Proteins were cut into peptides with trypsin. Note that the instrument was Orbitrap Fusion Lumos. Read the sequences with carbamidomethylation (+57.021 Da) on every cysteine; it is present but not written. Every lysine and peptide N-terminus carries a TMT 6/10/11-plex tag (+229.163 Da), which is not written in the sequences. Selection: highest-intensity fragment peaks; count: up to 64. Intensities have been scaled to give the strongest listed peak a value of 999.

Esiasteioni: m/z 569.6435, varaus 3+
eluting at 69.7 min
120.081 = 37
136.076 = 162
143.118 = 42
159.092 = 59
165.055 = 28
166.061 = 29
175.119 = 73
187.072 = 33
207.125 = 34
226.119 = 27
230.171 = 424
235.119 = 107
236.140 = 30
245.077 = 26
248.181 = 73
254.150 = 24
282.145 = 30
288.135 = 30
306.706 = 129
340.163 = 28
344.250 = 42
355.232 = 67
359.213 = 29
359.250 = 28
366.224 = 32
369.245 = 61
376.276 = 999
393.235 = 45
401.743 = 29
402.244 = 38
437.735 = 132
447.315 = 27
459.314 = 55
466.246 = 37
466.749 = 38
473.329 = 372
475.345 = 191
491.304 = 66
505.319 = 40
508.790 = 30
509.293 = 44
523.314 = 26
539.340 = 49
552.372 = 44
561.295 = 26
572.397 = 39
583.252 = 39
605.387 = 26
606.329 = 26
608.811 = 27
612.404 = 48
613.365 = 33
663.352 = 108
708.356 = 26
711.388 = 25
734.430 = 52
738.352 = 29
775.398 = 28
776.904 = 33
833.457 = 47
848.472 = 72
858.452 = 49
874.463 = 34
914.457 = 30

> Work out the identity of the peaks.
imm(F) 120.081; intact tag 230.171; y(1)-NH3 359.250; y(1) 376.276; b(5)²⁺ 437.735; b(6)²⁺ 466.246; b(6)²⁺+i 466.749; y(2) 491.304; y(3) 606.329; b(9)²⁺ 608.811; b(3)-NH3 613.365; y(4) 663.352; y(6) 833.457; b(5) 874.463; b(6)-NH3 914.457

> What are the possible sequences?
1. RPFEDGLGDDK | 99%

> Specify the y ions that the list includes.
y1, y2, y3, y4 and y6.

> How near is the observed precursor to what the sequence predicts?
m/z calculated: 569.6420. Resulting error: +2.7 ppm.

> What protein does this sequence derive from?
Spermatid perinuclear RNA-binding protein (Strbp, Q91WM1), residues 357 to 367.